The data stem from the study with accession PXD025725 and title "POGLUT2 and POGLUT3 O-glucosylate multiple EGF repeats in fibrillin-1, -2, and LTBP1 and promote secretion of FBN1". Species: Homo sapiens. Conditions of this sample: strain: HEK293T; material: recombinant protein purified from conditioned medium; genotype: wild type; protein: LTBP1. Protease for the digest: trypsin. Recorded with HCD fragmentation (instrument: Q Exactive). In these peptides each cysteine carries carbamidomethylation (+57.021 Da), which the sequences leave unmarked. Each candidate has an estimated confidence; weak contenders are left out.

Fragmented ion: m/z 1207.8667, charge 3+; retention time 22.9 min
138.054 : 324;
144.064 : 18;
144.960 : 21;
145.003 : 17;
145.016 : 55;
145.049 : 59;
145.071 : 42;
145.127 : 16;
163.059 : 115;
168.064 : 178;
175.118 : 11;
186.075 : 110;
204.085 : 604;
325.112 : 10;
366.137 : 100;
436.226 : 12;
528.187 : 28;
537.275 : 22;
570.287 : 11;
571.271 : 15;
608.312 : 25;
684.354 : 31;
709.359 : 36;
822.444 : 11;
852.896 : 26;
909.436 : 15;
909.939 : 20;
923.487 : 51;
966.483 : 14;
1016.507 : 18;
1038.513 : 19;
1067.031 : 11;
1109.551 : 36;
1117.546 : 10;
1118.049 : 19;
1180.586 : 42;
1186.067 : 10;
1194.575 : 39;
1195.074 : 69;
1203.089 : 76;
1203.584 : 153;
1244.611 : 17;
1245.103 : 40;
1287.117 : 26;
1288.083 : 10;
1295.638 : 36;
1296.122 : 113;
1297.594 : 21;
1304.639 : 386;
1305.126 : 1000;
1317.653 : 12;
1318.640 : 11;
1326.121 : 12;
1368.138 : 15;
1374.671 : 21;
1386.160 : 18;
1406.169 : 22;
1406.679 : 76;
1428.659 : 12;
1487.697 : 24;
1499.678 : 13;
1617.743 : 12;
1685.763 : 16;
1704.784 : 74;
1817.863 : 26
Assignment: GN[Glycan:HexNAc2Hex5]TTTLISENGHAADTLTATNFR (90%)
Modifications: an N-glycan of composition HexNAc2Hex5 on N2; Chemical formula: C146H237N33O73; Theoretical neutral mass: 3620.5847 Da; Error: -1.8 ppm; Explained intensity: 57%; Cleavages seen: 18 of 22; Protein match: Latent-transforming growth factor beta-binding protein 1 (LTBP1, Q14766); Position in protein: 377-399; Neutral mass: 3620.578 Da
Fragment matches:
138.05: oxonium HexNAc fragment
144.06: oxonium HexNAc fragment
168.06: oxonium HexNAc-2H2O
175.12: y1
186.08: oxonium HexNAc-H2O
204.09: oxonium HexNAc
366.14: oxonium HexHexNAc
436.23: y3
528.19: oxonium Hex2HexNAc
537.28: y4
570.29: b6-H2O
571.27: b6-NH3
608.31: y5
684.35: b7-NH3
709.36: y6
822.44: y7
852.90: y16^2
909.44: y17^2
909.94: y17^2 13C
923.49: y8
1016.51: y19^2
1038.51: y9
1067.03: y20^2
1109.55: y10
1117.55: y21^2
1118.05: y21^2 13C
1180.59: y11
1203.09: Y0^2
1203.58: Y0^2 13C
1304.64: Y1^2
1317.65: y12
1374.67: y13
1406.17: Y2^2
1617.74: y15
1704.78: y16
1817.86: y17